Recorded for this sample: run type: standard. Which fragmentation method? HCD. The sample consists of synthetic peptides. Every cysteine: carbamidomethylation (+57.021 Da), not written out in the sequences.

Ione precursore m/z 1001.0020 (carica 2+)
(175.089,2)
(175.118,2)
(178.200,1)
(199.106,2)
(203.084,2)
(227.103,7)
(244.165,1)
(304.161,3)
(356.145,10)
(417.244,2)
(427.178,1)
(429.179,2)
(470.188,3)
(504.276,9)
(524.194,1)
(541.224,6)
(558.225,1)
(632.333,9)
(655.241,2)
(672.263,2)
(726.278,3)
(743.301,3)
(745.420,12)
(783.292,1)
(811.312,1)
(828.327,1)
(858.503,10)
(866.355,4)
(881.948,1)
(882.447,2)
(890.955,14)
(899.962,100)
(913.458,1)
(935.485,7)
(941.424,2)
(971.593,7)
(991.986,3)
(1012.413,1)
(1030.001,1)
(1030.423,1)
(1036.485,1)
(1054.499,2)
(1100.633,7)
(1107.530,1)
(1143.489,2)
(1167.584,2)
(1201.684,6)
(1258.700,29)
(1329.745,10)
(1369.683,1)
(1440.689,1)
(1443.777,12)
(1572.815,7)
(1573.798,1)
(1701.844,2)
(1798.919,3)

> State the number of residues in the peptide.
Residue count: 18.

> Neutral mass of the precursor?
1999.989 Da, the result of (m/z minus 1.00728) times 2.

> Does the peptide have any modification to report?
None.

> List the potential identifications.
1. MAPEENAGTELLLQSLER [high, 99%]

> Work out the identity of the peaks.
y16++ (899.96); y11 (1258.70); y16-H2O++ (890.96); y6 (745.42); y13 (1443.78); y12 (1329.75); internal-PEE (356.15); y7 (858.50); y5 (632.33); y4 (504.28); y9 (1100.63); y17++ (935.49); internal-PE (227.10); y8 (971.59); y14 (1572.82); y10 (1201.68); internal-PEENA (541.22); y16 (1798.92); b7 (743.30); internal-PEEN (470.19); y2 (304.16); b7-NH3 (726.28); prec-H2O++ (991.99); b6 (672.26); b2 (203.08); y1 (175.12); b4 (429.18); y15 (1701.84); internal-PE-CO (199.11); b6-NH3 (655.24); a2 (175.09); y3 (417.24); b11 (1143.49); b10-H2O (1012.41); b8-NH3 (783.29); b10 (1030.42); b13 (1369.68); b5 (558.23)